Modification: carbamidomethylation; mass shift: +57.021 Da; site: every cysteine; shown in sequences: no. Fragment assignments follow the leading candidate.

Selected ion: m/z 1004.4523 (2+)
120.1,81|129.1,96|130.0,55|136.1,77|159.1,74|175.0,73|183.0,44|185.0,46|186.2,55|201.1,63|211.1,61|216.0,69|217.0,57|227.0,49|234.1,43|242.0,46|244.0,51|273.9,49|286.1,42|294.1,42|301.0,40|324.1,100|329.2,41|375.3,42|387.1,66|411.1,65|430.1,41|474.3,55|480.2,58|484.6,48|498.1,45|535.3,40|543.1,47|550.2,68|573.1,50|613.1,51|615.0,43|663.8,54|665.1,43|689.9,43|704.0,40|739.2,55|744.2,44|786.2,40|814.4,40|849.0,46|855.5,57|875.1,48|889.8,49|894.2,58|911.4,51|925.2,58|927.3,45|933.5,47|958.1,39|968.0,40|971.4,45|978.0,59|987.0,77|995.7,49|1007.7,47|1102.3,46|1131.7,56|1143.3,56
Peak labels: imm Y (136.1), a2 (159.1), y1 (175.0), b3 (324.1), b4 (411.1), b5 (498.1), y4 (550.2), y15(2+) (911.4), y7 (925.2), parent-H2O(2+) (995.7)
Leading candidate: DAHSSLDELDMEDLYVR (confidence 0.99)
PTMs: none | Theoretical neutral mass: 2006.8891 Da | Intensity explained: 19% | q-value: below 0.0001 | Measured neutral mass: 2006.890 Da | Stretches of unproven order: D1-A2, L6-D10, M11-D13, L14-V16

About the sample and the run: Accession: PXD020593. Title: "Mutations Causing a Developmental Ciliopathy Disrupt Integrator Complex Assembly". Organisms in this study: Drosophila melanogaster and Homo sapiens. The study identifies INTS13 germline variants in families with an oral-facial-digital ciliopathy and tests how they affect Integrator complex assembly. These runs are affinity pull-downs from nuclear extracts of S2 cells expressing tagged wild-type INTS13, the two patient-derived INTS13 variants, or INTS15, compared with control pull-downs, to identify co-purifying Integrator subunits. Sample conditions: strain: S2. Peptides were generated by digestion with trypsin. The peptides were measured on Orbitrap Fusion. The fragment scans are low resolution (about ±0.5 m/z).